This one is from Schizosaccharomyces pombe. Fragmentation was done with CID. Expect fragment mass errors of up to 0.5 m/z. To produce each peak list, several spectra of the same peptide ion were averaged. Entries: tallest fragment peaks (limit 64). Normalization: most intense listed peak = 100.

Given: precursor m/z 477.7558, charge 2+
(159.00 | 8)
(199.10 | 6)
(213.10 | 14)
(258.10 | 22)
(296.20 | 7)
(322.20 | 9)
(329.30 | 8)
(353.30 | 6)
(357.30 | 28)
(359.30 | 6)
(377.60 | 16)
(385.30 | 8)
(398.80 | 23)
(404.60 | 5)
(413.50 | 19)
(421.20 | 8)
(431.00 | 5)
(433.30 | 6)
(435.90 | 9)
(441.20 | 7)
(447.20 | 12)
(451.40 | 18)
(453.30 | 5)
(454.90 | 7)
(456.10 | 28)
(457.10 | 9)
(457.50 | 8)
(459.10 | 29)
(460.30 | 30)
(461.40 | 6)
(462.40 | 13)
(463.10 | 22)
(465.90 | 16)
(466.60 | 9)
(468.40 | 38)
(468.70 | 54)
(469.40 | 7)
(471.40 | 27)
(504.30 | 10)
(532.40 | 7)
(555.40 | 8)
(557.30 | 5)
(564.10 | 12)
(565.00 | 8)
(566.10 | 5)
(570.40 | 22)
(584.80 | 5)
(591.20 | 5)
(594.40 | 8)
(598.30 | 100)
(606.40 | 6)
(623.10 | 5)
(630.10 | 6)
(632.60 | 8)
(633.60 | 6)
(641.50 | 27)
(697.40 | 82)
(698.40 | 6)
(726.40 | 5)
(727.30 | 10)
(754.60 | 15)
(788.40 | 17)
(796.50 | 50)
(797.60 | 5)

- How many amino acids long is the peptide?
  8 residues in total.

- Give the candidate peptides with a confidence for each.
  1. SAVVFEFR (very strong, 98%)

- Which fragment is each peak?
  [(159.00, "b2"), (258.10, "b3"), (322.20, "y2"), (329.30, "a4"), (357.30, "b4"), (398.80, "y6++"), (433.30, "y3-H2O"), (451.40, "y3"), (468.70, "p-H2O++"), (504.30, "b5"), (598.30, "y4"), (697.40, "y5"), (698.40, "y5 iso1"), (796.50, "y6"), (797.60, "y6 iso1")]

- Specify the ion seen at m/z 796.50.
  You are looking at y6 at m/z 796.50, which corresponds to the last 6 residues (VVFEFR), charge 1+.

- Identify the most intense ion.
  m/z 598.30 is labelled y4, which refers to the last 4 residues (FEFR), charge 1+.

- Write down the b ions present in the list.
  b2, b3, b4 and b5.